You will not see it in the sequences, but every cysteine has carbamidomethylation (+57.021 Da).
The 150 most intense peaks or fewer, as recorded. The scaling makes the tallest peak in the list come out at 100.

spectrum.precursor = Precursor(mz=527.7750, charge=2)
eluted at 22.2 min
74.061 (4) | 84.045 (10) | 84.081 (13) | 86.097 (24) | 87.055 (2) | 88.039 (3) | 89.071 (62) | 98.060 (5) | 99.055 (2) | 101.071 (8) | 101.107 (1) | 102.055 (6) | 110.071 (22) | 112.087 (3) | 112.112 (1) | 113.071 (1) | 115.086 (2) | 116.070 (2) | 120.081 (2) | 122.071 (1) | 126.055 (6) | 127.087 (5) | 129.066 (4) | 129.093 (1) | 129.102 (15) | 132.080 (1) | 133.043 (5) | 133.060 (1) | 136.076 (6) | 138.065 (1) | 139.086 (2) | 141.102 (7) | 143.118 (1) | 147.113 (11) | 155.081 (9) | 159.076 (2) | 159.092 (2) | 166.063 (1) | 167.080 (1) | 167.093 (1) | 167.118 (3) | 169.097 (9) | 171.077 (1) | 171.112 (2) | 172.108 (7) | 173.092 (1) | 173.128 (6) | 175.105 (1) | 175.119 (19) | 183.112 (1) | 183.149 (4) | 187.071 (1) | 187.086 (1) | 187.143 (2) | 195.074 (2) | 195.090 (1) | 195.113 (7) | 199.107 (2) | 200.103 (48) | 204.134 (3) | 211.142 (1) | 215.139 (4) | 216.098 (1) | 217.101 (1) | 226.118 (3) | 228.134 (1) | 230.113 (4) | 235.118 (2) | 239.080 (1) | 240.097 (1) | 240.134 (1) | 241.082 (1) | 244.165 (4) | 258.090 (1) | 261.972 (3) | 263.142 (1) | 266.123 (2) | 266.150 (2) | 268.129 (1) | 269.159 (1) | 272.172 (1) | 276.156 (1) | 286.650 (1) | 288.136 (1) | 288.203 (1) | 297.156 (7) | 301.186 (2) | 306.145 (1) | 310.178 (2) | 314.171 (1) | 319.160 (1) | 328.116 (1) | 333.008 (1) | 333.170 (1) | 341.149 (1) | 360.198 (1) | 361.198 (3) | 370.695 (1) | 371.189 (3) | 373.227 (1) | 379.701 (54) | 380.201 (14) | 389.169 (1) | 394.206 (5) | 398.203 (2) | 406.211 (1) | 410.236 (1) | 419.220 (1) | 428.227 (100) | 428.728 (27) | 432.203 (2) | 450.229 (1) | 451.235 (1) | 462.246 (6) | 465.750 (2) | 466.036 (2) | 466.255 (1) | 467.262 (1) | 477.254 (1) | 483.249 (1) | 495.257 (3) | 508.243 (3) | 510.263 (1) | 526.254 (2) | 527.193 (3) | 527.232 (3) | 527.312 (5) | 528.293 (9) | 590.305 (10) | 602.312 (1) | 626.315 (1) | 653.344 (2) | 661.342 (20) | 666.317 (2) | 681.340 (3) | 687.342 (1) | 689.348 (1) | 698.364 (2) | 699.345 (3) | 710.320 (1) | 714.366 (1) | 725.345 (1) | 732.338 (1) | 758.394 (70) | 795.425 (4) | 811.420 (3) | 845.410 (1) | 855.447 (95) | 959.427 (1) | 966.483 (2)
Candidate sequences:
- AQPPAQTWR | 0.99
PTMs: none
Mass error: -0.1 ppm
Explained intensity: 61%
Bond coverage: 7 of 8
Stretches of unproven order: A1-Q2
Assigned peaks:
immonium T: 74.06
immonium Q-NH3: 84.05
immonium Q: 101.07
immonium R-NH3: 112.09
PA-CO internal: 141.10
immonium W: 159.09
PP-CO internal: 167.12
PA internal: 169.10
a2: 172.11
y1: 175.12
PP internal: 195.11
b2: 200.10
QP internal: 226.12
QT internal: 230.11
PPA internal: 266.15
a3: 269.16
y4-H2O 2+: 286.65
TW internal: 288.14
b3: 297.16
y2: 361.20
y6-H2O 2+: 370.70
y6-NH3 2+: 371.19
y6 2+: 379.70
y6 2+ iso1: 380.20
b4: 394.21
PAQT internal: 398.20
y7-H2O 2+: 419.22
y7 2+: 428.23
y7 2+ iso1: 428.73
y3: 462.25
y8-H2O 2+: 483.25
PPAQT internal: 495.26
y4: 590.31
y5: 661.34
PPAQTW internal: 681.34
y6: 758.39
y7: 855.45
y8-NH3: 966.48

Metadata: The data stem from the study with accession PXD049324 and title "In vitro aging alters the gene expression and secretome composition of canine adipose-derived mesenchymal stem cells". The sample material stems from Canis lupus familiaris. enzyme=trypsin. The data come from Q Exactive Plus.